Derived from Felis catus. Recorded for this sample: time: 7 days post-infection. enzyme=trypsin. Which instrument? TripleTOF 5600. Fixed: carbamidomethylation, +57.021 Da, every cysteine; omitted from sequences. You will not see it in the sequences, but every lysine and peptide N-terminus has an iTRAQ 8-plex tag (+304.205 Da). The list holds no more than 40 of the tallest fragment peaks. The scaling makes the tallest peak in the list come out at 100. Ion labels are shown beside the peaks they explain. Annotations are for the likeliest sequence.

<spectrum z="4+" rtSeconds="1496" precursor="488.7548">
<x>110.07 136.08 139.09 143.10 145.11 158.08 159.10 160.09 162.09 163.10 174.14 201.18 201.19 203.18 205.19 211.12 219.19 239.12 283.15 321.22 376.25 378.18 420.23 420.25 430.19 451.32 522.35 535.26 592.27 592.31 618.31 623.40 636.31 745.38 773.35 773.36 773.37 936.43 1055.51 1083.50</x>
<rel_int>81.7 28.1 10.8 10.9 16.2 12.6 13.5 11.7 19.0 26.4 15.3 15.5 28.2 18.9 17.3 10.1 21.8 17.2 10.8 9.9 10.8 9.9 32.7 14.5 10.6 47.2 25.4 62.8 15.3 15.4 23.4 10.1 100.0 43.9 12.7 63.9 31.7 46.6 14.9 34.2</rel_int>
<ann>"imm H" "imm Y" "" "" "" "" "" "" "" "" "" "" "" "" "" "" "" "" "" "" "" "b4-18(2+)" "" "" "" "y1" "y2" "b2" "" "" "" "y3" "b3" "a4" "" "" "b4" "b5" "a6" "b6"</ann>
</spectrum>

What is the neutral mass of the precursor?
1950.990 Da, calculated as (m/z − 1.00728) × 4.

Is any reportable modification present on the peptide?
Yes, the peptide has oxidation on M8.

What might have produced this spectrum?
DDTHYFVM(+15.99)TAK (99%)

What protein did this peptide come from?
F-actin monooxygenase (MICAL3, A0ABI7YSB1), residues 294 to 304; it is shared, with other genes numbering 1.

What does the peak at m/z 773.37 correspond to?
It is b4 at m/z 773.37: the first 4 residues (DDTH), charge 1+.